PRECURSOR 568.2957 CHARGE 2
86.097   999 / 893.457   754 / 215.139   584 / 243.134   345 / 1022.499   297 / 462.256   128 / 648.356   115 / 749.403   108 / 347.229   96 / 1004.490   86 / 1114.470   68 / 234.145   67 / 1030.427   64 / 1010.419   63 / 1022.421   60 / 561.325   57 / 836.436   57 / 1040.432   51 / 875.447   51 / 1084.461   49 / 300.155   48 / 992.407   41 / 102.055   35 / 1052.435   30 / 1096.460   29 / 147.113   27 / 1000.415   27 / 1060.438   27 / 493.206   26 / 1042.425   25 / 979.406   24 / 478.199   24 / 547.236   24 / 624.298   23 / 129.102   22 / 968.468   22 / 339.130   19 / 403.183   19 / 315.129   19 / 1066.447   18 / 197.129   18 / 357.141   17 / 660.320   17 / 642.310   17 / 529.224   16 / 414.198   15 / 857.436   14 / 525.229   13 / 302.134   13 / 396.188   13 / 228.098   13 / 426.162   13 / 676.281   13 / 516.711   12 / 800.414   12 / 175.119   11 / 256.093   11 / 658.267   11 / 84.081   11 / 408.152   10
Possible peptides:
1. IEGSTSVDLSK | 99%
Mods: none | Bond coverage: 10 of 10 | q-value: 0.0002 | From protein: Peptide/opine/nickel ABC uptake transporter, substrate-binding protein (NCAV_0776, A0A2K5AQR5) | Position in protein: 722-732 | Taxon: Candidatus Nitrosocaldus | Observed mass: 1134.577 Da
Matched peaks: 147.113 -> y1+ | 234.145 -> y2+ | 347.229 -> y3+ | 462.256 -> y4+ | 561.325 -> y5+ | 648.356 -> y6+ | 749.403 -> y7+ | 836.436 -> y8+ | 893.457 -> y9+ | 1022.499 -> y10+ | 243.134 -> b2+ | 300.155 -> b3+ | 129.102 -> y1-H2O+ | 875.447 -> y9-H2O+ | 1004.490 -> y10-H2O+ | 215.139 -> a2+ | 302.134 -> int. SVD | 403.183 -> int. TSVD | 84.081 -> K-NH3 immonium | 86.097 -> L/I immonium | 102.055 -> E immonium

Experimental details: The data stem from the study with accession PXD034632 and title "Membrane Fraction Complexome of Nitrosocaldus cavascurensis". The sample material stems from Candidatus Nitrosocaldus cavascurensis. The study investigates the subunit composition of the archaeal ammonia monooxygenase (AMO) complex using blue-native PAGE complexome profiling of membrane protein complexes. This dataset covers the thermophilic ammonia-oxidizing archaeon Nitrosocaldus cavascurensis, grown as a bioreactor batch culture; selected gel bands from one membrane preparation were analysed by mass spectrometry. Sample details: material: cell membrane fraction; medium: freshwater medium with 1 mM ammonium chloride and 1 mM pyruvate; setting: bioreactor batch culture at 68 °C, pH 7.0; extract: n-dodecyl-beta-D-maltoside solubilized membrane proteins, blue-native PAGE gel bands. Cleavage enzyme: trypsin. Spectra from Q Exactive HF. Peaks come from MaxQuant's processed lists, in which most multiply charged fragments are given as 1+.